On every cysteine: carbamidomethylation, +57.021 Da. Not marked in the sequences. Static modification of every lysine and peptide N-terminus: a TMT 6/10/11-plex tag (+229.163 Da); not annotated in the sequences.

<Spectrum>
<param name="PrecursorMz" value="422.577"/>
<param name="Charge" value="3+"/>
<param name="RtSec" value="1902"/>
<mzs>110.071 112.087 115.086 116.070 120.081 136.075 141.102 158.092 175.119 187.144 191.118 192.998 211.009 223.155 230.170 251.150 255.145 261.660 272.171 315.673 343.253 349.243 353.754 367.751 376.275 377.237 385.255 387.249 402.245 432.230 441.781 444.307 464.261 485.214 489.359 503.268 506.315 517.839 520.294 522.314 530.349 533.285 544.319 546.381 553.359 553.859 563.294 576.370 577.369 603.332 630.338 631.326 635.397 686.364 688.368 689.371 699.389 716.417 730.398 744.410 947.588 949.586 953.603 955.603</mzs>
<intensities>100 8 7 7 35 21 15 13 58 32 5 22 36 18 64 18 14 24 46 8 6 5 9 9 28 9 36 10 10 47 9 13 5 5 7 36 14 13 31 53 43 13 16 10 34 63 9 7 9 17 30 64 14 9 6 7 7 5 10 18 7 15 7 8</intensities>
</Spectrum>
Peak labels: y1 = 175.119, y2 = 272.171, y3 = 385.255, y4 = 522.314, y4^2+ = 261.660, y5 = 635.397, b2 = 432.230, b3 = 503.268, b4 = 631.326, b5 = 744.410, y1-NH3 = 158.092, y2-NH3 = 255.145, a4 = 603.332, a5 = 716.417, H immonium = 110.071, R-NH3 immonium = 112.087, intact tag = 230.170
Candidate peptides: {"SDAQIHIPR": 0.99}
Mods: only the fixed ones; Bonds covered: 7 of 8; Protein: Alpha-1-antitrypsin 1-4 (Serpina1d, Q00897); Precursor neutral mass: 1264.709 Da; Stretches of unproven order: S1-D2

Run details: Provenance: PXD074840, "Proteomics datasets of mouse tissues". Sampled organism(s): Mus musculus. The protease here was trypsin. Fragment spectra were generated by HCD and measured on Orbitrap Exploris 240.